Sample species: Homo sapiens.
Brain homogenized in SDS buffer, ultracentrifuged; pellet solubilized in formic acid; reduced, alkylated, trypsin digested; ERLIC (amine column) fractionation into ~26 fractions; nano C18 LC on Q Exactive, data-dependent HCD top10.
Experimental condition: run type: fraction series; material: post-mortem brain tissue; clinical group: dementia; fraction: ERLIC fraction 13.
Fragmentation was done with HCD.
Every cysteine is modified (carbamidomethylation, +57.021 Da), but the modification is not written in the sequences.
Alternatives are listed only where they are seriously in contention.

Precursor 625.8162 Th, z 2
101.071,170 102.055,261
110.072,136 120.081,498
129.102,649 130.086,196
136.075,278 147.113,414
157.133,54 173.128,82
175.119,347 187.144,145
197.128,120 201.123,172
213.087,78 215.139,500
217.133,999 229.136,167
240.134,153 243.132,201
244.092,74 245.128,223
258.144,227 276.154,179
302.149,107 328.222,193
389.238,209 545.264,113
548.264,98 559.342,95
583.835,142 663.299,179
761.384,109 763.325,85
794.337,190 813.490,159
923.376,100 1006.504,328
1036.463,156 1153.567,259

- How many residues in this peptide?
  12 amino acid residues.

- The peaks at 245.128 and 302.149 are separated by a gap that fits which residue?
  The difference is 57.021, which corresponds to glycine (G), residue mass 57.021.

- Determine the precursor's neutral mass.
  (m/z − 1.00728) × 2 = 1249.618 Da.

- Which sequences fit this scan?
  PFGSTSDAVIEK (confidence 99%)

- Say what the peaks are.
  Imm-E at 102.055, Imm-F at 120.081, y1-H2O at 129.102, y1-NH3 at 130.086, y1 at 147.113, internal IE-CO at 215.139, a2 at 217.133, internal IE at 243.132, b2 at 245.128, y2-H2O at 258.144, y2 at 276.154, b3 at 302.149, y3 at 389.238, y5 at 559.342, b8 at 763.325, y10 at 1006.504, y11 at 1153.567

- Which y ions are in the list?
  y1, y2, y3, y5, y10 and y11.

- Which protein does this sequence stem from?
  AP2-associated protein kinase 1 (AAK1, Q2M2I8), residues 813 to 824.